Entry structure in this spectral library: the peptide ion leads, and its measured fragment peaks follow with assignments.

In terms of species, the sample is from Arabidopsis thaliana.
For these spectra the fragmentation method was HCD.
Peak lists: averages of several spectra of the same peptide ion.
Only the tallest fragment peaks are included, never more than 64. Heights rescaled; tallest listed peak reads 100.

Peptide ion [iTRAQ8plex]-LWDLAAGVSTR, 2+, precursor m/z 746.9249
Mz = 109.504 rel = 32;
Mz = 129.102 rel = 12;
Mz = 141.093 rel = 17;
Mz = 143.100 rel = 24;
Mz = 145.108 rel = 23;
Mz = 157.132 rel = 11;
Mz = 158.092 rel = 18 assignment = y1-NH3;
Mz = 159.092 rel = 20 assignment = immonium W;
Mz = 171.114 rel = 17;
Mz = 175.119 rel = 57 assignment = y1;
Mz = 201.184 rel = 63;
Mz = 203.184 rel = 28;
Mz = 205.189 rel = 17;
Mz = 219.194 rel = 24;
Mz = 300.157 rel = 13 assignment = int DLA;
Mz = 304.227 rel = 24;
Mz = 305.211 rel = 17 assignment = cleaved tag;
Mz = 415.200 rel = 41 assignment = int WDL;
Mz = 418.292 rel = 48 assignment = b1;
Mz = 451.316 rel = 19;
Mz = 519.290 rel = 17 assignment = y5;
Mz = 590.318 rel = 19 assignment = y6;
Mz = 719.399 rel = 37 assignment = b3;
Mz = 774.446 rel = 100 assignment = y8;
Mz = 889.474 rel = 27 assignment = y9;
Mz = 1075.558 rel = 22 assignment = y10;
Mz = 1188.633 rel = 24
Estimated probability: 99%

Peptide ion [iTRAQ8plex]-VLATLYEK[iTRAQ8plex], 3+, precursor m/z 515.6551
Mz = 102.055 rel = 6 assignment = immonium E;
Mz = 129.102 rel = 7;
Mz = 130.065 rel = 6;
Mz = 130.086 rel = 6;
Mz = 136.076 rel = 100 assignment = immonium Y;
Mz = 139.086 rel = 8;
Mz = 141.093 rel = 14;
Mz = 143.100 rel = 14;
Mz = 145.104 rel = 15;
Mz = 149.116 rel = 6;
Mz = 153.109 rel = 5;
Mz = 155.081 rel = 4;
Mz = 157.097 rel = 5;
Mz = 159.091 rel = 12;
Mz = 159.104 rel = 9;
Mz = 161.110 rel = 8;
Mz = 163.111 rel = 7;
Mz = 187.144 rel = 8;
Mz = 201.184 rel = 50;
Mz = 203.183 rel = 25;
Mz = 205.190 rel = 15;
Mz = 215.121 rel = 6;
Mz = 219.195 rel = 26;
Mz = 221.194 rel = 14;
Mz = 223.201 rel = 8;
Mz = 249.159 rel = 4;
Mz = 265.118 rel = 7;
Mz = 268.165 rel = 7;
Mz = 304.227 rel = 5;
Mz = 305.210 rel = 17 assignment = cleaved tag;
Mz = 376.283 rel = 13 assignment = a1;
Mz = 388.250 rel = 20;
Mz = 403.273 rel = 6;
Mz = 404.278 rel = 94 assignment = b1;
Mz = 406.257 rel = 23;
Mz = 424.282 rel = 8;
Mz = 451.314 rel = 38 assignment = y1;
Mz = 452.282 rel = 27;
Mz = 489.365 rel = 5 assignment = a2;
Mz = 517.362 rel = 46 assignment = b2;
Mz = 562.346 rel = 7 assignment = y2-H2O;
Mz = 580.357 rel = 14 assignment = y2;
Mz = 588.399 rel = 33 assignment = b3;
Mz = 645.417 rel = 5;
Mz = 671.436 rel = 33 assignment = b4-H2O;
Mz = 689.446 rel = 11 assignment = b4;
Mz = 743.422 rel = 9 assignment = y3
Estimated probability: 99%

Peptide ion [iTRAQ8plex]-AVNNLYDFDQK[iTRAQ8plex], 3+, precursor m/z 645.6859
Mz = 102.054 rel = 12;
Mz = 109.558 rel = 9;
Mz = 129.102 rel = 10;
Mz = 136.075 rel = 98 assignment = immonium Y;
Mz = 139.086 rel = 20;
Mz = 141.093 rel = 31;
Mz = 143.100 rel = 34;
Mz = 145.108 rel = 34;
Mz = 147.109 rel = 26;
Mz = 149.116 rel = 18;
Mz = 159.091 rel = 19;
Mz = 159.104 rel = 11;
Mz = 161.110 rel = 12;
Mz = 163.111 rel = 13;
Mz = 183.148 rel = 26;
Mz = 201.184 rel = 96;
Mz = 203.183 rel = 54;
Mz = 205.190 rel = 27;
Mz = 211.143 rel = 25;
Mz = 215.121 rel = 10;
Mz = 219.194 rel = 51;
Mz = 221.194 rel = 30;
Mz = 223.200 rel = 14;
Mz = 235.107 rel = 21;
Mz = 279.096 rel = 11;
Mz = 304.224 rel = 28;
Mz = 305.209 rel = 35 assignment = cleaved tag;
Mz = 324.226 rel = 28;
Mz = 376.246 rel = 100 assignment = b1;
Mz = 390.298 rel = 23;
Mz = 418.293 rel = 75;
Mz = 447.321 rel = 9 assignment = a2;
Mz = 451.313 rel = 83 assignment = y1;
Mz = 475.313 rel = 40 assignment = b2;
Mz = 534.280 rel = 11;
Mz = 561.365 rel = 7 assignment = a3;
Mz = 562.343 rel = 13 assignment = y2-NH3;
Mz = 589.356 rel = 42 assignment = b3;
Mz = 663.319 rel = 17;
Mz = 703.399 rel = 69 assignment = b4;
Mz = 816.483 rel = 11 assignment = b5
Estimated probability: 99%

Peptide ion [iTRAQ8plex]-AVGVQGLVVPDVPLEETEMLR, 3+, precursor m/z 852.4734
Mz = 109.453 rel = 29;
Mz = 175.119 rel = 30 assignment = y1;
Mz = 183.149 rel = 30;
Mz = 213.087 rel = 92 assignment = int PD;
Mz = 312.154 rel = 25 assignment = int VPD;
Mz = 340.185 rel = 20 assignment = int PLE;
Mz = 376.246 rel = 59 assignment = b1;
Mz = 408.746 rel = 52;
Mz = 419.244 rel = 17 assignment = y3;
Mz = 475.315 rel = 43 assignment = b2;
Mz = 532.336 rel = 81 assignment = b3;
Mz = 631.403 rel = 46 assignment = b4;
Mz = 759.463 rel = 29 assignment = b5;
Mz = 816.484 rel = 100 assignment = b6;
Mz = 929.566 rel = 46 assignment = b7;
Mz = 1117.555 rel = 40 assignment = y9
Estimated probability: 99%

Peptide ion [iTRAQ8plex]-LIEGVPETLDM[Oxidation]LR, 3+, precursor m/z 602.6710
Mz = 102.055 rel = 11 assignment = immonium E;
Mz = 109.507 rel = 14;
Mz = 109.527 rel = 18;
Mz = 109.544 rel = 19;
Mz = 110.072 rel = 9;
Mz = 139.085 rel = 6;
Mz = 141.092 rel = 13;
Mz = 143.101 rel = 14;
Mz = 145.101 rel = 13;
Mz = 145.108 rel = 11;
Mz = 147.109 rel = 8;
Mz = 158.092 rel = 9 assignment = y1-NH3;
Mz = 175.119 rel = 42 assignment = y1;
Mz = 199.107 rel = 36;
Mz = 201.123 rel = 23;
Mz = 201.183 rel = 12;
Mz = 227.102 rel = 26;
Mz = 271.177 rel = 8 assignment = y2-NH3;
Mz = 288.203 rel = 7 assignment = y2;
Mz = 305.208 rel = 16 assignment = cleaved tag;
Mz = 310.138 rel = 9 assignment = int PET-H2O;
Mz = 312.155 rel = 8;
Mz = 328.150 rel = 10 assignment = int PET;
Mz = 371.239 rel = 37 assignment = y3-CH4SO;
Mz = 390.299 rel = 13 assignment = a1;
Mz = 404.278 rel = 55;
Mz = 418.293 rel = 100 assignment = b1;
Mz = 486.265 rel = 9 assignment = y4-CH4SO;
Mz = 503.383 rel = 6 assignment = a2;
Mz = 531.377 rel = 33 assignment = b2;
Mz = 550.258 rel = 9 assignment = y4;
Mz = 599.352 rel = 10 assignment = y5-CH4SO;
Mz = 660.417 rel = 13 assignment = b3;
Mz = 700.398 rel = 37 assignment = y6-CH4SO;
Mz = 717.442 rel = 33 assignment = b4;
Mz = 764.397 rel = 8 assignment = y6;
Mz = 811.435 rel = 9;
Mz = 829.438 rel = 19 assignment = y7-CH4SO;
Mz = 926.493 rel = 32 assignment = y8-CH4SO
Estimated probability: 99%